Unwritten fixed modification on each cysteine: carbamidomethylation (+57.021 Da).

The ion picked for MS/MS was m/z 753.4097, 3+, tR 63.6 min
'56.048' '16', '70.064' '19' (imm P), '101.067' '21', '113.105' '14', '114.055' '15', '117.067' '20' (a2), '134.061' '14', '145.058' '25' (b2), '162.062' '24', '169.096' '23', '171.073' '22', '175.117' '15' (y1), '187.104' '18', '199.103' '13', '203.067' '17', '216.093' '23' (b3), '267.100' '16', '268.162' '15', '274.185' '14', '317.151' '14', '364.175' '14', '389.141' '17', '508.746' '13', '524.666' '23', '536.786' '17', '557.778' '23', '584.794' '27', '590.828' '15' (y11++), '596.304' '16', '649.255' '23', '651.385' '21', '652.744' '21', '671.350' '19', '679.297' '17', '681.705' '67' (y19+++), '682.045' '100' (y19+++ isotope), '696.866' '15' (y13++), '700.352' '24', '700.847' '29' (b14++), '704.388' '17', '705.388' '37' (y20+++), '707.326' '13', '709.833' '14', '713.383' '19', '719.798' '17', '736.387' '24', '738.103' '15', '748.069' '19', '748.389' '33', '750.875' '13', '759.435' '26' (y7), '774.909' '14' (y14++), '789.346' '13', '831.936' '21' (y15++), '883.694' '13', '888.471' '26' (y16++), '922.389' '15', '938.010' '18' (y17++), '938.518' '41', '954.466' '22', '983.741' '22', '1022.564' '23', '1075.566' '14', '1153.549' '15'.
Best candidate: SGAPAVLNRPDHNAVESALALR 0.90
Modified residues: none | Molecular formula: C96H160N32O31 | Monoisotopic mass: 2257.1927 Da | Error: +6.4 ppm | Intensity explained: 35% | Backbone bonds with an ion: 11 of 21 | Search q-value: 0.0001 | Protein's organism: Haloferax mediterranei | Precursor neutral mass: 2257.207 Da

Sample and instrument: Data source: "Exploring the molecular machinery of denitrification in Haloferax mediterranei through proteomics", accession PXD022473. The specimen is from Haloferax mediterranei ATCC 33500. The sample: strain: R-4 (ATCC 33500); material: membrane fraction (detergent micelles); genotype: wild type; treatment: anaerobic with 50 mM nitrate (denitrifying); time: 6 days anaerobic incubation; medium: 20% salt water with 0.5% yeast extract; extract: Triton X-100 solubilised membrane proteins; method: reversed-phase peptide LC, positive ESI QTOF, Auto MS/MS. Protease for the digest: trypsin. These are CID spectra.